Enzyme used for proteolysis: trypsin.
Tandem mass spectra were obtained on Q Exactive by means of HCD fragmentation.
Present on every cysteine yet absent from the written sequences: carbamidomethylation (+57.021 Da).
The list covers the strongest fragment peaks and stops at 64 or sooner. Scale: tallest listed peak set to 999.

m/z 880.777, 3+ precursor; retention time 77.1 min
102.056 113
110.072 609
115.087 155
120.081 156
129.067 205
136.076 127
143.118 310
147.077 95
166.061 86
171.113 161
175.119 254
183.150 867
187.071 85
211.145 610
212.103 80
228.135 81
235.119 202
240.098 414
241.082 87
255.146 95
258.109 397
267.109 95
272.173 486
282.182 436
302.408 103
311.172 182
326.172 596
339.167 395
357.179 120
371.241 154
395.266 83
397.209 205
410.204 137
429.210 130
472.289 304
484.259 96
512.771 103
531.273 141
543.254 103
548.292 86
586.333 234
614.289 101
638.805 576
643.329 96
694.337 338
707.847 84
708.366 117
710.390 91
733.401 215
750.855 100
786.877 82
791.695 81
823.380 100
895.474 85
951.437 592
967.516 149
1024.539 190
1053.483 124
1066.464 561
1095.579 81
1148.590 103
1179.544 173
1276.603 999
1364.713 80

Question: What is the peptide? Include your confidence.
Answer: EQVANK(+114.04)GEPLALPLDAGEYCVPR
Estimated probability: 0.99

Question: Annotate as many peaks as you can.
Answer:
ion	m/z
a1	102.056
internal AG	129.067
immonium Y	136.076
y1	175.119
internal PL-CO	183.150
internal GE	187.071
internal PL	211.145
internal QV	228.135
b2-H2O	240.098
b2-NH3	241.082
y2-NH3	255.146
b2	258.109
y2	272.173
internal PLA	282.182
internal PLD	326.172
b3-H2O	339.167
b3	357.179
y3	371.241
internal PLAL	395.266
internal GEPL	397.209
b4-H2O	410.204
internal K(+114.04)GE	429.210
y4	531.273
internal NK(+114.04)GE	543.254
y11++	638.805
y5	694.337
y6	823.380
y8	951.437
y9	1066.464
y10	1179.544
y11	1276.603
b12	1364.713
Looks chimeric with: GLTEGLHGFHVHEFGDNTAGCTSAGPHFNPLSR, charge 4, m/z 880.66; its peaks: b2 171.113, y4 472.289, y5 586.333, b7 708.366, y6 733.401, y8 967.516, y9 1024.539, y10 1095.579, b11 1148.590